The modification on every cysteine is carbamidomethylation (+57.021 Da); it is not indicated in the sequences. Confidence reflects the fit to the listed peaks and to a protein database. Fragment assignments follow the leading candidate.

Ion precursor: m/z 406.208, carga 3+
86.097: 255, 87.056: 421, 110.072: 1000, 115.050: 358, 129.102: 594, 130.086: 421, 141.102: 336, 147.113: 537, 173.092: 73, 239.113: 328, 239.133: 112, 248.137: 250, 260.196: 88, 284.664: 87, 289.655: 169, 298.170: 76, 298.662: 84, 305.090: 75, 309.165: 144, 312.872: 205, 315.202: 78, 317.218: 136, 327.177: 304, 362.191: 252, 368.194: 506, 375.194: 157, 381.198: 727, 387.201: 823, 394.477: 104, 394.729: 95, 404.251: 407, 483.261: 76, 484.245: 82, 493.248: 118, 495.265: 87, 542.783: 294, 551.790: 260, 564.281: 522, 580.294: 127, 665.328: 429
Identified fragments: 147.113 [y1 +K]; 260.196 [y2 +L]; 317.218 [y3 +G]; 404.251 [y4 +S]; 564.281 [y5 +C]; 665.328 [y6 +T]; 239.113 [b2 +HT]; 129.102 [y1-18]; 130.086 [y1-17]; 305.090 [internal CSG]; 86.097 [immonium L/I]; 110.072 [immonium H]
Hits:
  HTAK(gg)TCSGLK [very high, 99%]
Modifications: a diglycine remnant of ubiquitin on K4 | Calculated monoisotopic mass: 1215.6030 Da | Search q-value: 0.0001 | Protein: NFAT activation molecule 1 (Nfam1, Q8R4V1) | Protein positions: 192-201 | Measured neutral mass: 1215.602 Da | Order not fixed by the main ion series: H1-T2, A3-K4

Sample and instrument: Sample organism: Mus musculus. The study profiles protein ubiquitination in mouse macrophages polarized by different stimuli. Macrophages treated with PBS (control), LPS (pro-inflammatory) or IL-4 (alternative stimulation) were subjected to ubiquitin-remnant (K-ε-GG) peptide enrichment and label-free LC-MS/MS, one run per condition. Recorded for this sample: material: macrophages; treatment: interleukin-4; extract: K-ε-GG ubiquitin remnant peptide enrichment. The digesting enzyme was trypsin. Acquired on Q Exactive with HCD.